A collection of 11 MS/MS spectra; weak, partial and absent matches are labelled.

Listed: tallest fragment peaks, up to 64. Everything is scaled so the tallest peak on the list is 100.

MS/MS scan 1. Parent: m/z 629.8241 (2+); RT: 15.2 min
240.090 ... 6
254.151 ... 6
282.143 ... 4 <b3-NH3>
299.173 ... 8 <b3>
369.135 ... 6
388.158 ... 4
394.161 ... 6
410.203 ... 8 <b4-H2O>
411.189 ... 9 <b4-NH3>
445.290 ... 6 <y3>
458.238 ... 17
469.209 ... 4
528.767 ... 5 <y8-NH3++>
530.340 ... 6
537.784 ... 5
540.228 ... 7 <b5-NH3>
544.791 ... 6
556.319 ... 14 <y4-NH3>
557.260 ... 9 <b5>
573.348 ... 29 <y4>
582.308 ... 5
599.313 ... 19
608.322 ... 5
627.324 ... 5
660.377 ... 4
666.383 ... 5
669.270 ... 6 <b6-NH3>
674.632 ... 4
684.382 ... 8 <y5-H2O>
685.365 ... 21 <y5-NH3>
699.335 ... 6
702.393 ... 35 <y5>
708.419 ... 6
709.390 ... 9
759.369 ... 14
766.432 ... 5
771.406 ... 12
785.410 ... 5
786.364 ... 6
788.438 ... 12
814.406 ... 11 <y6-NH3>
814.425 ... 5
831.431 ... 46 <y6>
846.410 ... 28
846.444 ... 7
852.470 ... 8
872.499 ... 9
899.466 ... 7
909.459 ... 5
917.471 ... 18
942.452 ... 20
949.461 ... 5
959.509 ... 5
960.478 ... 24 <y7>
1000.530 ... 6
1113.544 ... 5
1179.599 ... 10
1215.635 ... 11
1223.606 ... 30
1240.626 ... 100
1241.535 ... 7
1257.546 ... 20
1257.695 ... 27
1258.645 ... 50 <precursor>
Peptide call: QGLEEEQLRR(cit), low, 45%; alternatively QGLEEEQLR(cit)R, low, 45%
The peaks do not settle the modification site.
Neutral mass: 1257.634 Da

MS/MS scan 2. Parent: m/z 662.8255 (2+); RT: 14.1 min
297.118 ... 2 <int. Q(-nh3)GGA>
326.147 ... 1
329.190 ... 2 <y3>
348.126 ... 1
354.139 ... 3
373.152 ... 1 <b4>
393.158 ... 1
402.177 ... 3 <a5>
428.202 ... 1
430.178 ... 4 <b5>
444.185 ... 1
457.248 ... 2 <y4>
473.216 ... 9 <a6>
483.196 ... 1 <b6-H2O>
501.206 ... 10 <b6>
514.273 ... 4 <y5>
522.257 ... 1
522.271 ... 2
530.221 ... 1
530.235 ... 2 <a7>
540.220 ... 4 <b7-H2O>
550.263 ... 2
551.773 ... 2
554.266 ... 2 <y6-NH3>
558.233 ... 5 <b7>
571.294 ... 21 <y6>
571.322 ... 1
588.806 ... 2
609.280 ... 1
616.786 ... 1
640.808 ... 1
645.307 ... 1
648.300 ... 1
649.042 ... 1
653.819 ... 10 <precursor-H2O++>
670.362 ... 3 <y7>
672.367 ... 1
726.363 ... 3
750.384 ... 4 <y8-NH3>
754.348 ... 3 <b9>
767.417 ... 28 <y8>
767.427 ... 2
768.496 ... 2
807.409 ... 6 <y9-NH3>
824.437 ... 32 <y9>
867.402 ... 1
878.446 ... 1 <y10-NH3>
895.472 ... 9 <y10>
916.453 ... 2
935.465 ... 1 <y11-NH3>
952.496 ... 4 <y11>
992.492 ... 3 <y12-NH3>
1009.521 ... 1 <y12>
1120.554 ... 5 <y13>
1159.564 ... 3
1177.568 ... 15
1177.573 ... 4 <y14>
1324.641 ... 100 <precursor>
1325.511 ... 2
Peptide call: FGQ(-nh3)GGAGPVGGQGPR, moderate, 75%; alternatively something else, very low, 25%
Neutral mass: 1323.636 Da

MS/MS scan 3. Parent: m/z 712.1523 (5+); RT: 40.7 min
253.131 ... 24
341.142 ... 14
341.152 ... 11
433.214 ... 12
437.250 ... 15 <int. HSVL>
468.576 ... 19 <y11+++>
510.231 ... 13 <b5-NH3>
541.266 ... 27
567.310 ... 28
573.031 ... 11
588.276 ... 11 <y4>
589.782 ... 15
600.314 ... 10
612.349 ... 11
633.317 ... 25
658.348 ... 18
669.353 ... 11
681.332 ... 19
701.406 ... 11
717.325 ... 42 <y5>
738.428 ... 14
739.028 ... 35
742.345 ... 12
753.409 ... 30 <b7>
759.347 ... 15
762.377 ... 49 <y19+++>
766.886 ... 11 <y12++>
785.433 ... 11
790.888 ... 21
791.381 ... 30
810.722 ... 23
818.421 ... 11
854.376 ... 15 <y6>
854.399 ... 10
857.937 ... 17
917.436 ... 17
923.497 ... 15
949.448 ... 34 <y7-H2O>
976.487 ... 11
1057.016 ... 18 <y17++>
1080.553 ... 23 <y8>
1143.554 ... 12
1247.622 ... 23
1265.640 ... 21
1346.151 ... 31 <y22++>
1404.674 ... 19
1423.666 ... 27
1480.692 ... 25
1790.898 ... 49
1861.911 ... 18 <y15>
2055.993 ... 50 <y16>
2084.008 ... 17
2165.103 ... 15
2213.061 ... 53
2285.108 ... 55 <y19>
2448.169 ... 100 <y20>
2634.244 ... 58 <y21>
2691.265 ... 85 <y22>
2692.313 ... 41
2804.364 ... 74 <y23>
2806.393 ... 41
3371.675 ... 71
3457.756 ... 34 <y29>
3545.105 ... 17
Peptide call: VSPNELILGWYATGH(cam)DITEHSVLIHEYYSR, very low, 35%; alternatively something else, moderate, 65%
Neutral mass: 3555.725 Da

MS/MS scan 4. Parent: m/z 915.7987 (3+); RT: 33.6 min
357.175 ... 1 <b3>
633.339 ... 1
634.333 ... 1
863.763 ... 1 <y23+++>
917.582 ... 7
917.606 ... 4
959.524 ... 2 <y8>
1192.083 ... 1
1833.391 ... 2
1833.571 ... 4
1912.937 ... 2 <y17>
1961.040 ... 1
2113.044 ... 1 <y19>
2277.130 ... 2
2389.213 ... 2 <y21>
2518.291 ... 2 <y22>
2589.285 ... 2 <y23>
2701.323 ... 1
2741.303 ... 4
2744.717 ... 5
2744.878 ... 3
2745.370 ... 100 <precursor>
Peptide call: (cam)-VAELYSIHNSGDKSDIQDLLESVR, very low, 35%; alternatively something else, moderate, 65%
Neutral mass: 2744.374 Da

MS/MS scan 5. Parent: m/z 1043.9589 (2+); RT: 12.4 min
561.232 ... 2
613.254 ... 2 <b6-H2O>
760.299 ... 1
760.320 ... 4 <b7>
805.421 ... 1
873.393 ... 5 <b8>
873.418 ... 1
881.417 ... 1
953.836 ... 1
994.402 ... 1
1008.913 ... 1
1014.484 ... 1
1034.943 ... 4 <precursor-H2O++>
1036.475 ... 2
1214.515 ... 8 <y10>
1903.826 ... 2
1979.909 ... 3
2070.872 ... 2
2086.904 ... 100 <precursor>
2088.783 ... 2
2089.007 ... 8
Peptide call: (cam)-SQEGTAEIPAEC(cam)QEEHSK, very low, 30%; alternatively SQE(cam)GTAEIPAEC(cam)QEEHSK, very low, 5%; alternatively something else, moderate, 65%
The peaks do not settle the modification site.
Neutral mass: 2085.903 Da

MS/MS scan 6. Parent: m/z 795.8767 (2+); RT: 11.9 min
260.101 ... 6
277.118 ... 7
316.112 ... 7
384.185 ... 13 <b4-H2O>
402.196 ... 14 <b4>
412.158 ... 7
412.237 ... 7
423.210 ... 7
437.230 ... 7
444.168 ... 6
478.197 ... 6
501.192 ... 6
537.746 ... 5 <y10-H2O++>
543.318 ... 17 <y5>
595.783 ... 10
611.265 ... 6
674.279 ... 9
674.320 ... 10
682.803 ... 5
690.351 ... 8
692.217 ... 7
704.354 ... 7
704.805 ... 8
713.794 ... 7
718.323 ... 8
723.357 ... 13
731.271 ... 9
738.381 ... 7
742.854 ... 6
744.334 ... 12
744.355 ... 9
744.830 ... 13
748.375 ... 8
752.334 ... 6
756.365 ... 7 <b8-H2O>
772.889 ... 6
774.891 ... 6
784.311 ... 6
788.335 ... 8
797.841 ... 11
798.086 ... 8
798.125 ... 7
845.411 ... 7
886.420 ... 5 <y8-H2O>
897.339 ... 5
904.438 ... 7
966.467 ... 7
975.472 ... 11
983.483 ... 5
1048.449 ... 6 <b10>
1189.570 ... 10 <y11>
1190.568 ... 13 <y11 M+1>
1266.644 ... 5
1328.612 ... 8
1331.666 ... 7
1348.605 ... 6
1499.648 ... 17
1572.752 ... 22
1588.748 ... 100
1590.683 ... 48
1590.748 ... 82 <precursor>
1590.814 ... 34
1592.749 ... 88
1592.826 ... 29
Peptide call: (cam)-LGSSPTSSC(cam)NPTPTK, very low, 30%; alternatively something else, moderate, 70%
Neutral mass: 1589.739 Da

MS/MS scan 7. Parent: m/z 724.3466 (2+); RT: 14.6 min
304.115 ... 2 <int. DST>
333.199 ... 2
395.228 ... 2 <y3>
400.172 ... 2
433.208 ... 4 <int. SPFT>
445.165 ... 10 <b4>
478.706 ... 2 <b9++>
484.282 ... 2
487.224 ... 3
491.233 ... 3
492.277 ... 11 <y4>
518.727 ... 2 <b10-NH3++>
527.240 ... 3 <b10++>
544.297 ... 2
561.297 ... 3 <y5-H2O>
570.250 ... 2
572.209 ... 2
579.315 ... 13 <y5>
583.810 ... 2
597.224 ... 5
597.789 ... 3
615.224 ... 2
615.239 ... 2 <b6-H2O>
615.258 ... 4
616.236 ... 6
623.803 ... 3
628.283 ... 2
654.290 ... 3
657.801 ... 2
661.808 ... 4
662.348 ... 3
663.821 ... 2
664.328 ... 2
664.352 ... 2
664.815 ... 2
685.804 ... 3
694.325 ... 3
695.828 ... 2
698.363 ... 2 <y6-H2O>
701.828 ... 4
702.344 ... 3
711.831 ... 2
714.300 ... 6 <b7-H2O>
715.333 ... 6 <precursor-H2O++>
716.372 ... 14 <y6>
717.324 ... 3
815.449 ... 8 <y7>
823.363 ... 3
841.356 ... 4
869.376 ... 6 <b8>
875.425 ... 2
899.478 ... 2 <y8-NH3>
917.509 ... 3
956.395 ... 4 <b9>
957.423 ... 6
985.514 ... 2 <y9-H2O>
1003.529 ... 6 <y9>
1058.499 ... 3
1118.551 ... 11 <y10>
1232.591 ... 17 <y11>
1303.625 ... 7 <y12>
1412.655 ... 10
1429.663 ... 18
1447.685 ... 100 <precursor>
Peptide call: (cam)-SANDSTVHSPFTK, high, 85%; alternatively something else, very low, 15%
Precursor mass error: +3.3 ppm
Cleavages seen: 9 of 12
Neutral mass: 1446.679 Da

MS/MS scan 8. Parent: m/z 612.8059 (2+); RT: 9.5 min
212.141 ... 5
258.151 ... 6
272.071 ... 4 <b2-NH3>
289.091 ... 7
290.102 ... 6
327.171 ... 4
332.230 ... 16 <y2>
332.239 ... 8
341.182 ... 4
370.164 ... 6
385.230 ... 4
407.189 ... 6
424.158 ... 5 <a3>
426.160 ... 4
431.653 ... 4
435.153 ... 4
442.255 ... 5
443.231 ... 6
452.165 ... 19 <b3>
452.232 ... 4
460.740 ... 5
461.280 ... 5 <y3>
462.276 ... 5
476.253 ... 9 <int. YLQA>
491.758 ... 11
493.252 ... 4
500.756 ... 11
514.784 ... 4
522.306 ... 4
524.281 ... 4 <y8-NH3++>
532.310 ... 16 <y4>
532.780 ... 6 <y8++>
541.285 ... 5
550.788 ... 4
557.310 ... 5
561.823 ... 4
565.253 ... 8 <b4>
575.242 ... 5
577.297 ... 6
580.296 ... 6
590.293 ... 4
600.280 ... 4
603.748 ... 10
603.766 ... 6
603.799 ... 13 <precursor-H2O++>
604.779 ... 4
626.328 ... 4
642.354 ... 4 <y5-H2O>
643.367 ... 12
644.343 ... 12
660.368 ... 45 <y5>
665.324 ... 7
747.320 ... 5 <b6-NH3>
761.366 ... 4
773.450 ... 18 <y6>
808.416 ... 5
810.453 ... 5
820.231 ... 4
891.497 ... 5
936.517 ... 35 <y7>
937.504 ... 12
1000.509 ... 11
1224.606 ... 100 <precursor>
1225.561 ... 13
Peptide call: C(cam)QYLQAEK(cam)K, moderate, 70%; alternatively something else, very low, 30%
Neutral mass: 1223.597 Da

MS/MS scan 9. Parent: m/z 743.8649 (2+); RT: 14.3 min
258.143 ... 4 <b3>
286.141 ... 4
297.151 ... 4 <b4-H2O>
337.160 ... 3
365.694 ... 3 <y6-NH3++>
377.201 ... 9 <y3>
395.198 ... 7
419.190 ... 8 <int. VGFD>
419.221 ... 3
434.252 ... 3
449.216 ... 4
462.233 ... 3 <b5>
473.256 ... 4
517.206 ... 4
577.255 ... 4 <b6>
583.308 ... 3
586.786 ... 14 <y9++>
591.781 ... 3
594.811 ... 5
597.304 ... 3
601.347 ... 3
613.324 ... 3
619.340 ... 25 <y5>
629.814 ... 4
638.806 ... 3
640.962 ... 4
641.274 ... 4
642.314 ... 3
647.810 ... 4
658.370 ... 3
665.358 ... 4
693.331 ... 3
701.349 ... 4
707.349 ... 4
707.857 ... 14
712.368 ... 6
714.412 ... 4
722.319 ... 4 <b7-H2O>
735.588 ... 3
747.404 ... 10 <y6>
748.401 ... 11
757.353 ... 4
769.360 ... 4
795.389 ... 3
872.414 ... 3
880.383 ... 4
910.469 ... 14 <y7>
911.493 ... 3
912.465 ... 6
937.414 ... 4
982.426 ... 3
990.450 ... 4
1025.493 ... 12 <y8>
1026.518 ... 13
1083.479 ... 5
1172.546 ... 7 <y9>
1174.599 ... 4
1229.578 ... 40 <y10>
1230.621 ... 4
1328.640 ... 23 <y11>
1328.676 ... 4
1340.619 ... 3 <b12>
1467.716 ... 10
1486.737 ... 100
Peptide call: SAVGFDYQGK(cam)TEK, low, 60%; alternatively something else, low, 40%
Neutral mass: 1485.715 Da

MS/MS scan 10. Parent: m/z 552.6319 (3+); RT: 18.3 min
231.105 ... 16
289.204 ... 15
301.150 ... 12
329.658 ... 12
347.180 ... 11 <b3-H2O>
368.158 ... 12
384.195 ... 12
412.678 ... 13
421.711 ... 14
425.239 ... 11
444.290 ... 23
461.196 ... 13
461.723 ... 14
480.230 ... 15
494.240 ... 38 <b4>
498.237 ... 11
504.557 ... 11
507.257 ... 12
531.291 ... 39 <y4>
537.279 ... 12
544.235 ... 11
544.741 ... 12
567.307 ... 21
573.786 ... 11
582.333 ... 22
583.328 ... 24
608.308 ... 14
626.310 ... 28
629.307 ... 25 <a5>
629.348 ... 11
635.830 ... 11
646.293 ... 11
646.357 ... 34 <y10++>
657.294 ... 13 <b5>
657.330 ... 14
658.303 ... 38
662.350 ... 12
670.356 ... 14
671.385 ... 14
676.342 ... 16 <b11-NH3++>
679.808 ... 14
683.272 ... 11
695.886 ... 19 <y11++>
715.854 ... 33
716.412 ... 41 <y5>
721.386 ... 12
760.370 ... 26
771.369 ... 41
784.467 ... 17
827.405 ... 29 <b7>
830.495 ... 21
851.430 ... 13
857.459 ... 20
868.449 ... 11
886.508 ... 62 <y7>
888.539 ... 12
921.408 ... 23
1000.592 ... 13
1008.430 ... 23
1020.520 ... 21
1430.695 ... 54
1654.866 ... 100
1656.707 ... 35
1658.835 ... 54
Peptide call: HQVEYLGLK(cam)ENIR, moderate, 75%; alternatively something else, very low, 25%
Neutral mass: 1654.874 Da

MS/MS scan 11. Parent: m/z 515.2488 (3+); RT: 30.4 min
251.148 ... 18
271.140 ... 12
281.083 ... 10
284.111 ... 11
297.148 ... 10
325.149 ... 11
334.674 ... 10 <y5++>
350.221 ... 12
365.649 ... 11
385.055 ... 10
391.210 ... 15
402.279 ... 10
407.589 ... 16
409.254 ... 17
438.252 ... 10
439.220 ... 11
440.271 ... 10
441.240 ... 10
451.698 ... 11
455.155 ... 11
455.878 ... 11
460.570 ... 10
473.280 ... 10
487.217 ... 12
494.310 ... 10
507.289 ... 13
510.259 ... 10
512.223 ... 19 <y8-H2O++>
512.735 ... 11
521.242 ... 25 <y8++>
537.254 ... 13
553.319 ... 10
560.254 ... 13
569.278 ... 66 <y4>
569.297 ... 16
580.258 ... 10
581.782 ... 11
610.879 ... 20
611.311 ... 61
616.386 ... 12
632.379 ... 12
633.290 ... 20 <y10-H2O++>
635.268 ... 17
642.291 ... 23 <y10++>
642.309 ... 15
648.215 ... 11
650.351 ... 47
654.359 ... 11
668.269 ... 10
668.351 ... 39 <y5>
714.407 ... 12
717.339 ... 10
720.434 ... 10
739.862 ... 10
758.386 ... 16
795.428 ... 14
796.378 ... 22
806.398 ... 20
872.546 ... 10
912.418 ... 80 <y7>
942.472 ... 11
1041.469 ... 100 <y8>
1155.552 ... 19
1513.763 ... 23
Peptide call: IFELEDEVEQHR, low, 60%; alternatively something else, low, 40%
Neutral mass: 1542.725 Da

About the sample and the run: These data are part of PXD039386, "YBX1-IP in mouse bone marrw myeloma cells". The sample was prepared from Mus musculus. Experimental condition: material: bone marrow myeloma cells; treatment: immunoprecipitation with anti-YBX1 antibody; extract: YBX1 immunoprecipitate, in-gel trypsin digest. Protease for the digest: trypsin. Fragment spectra were generated by CID and measured on Q Exactive HF.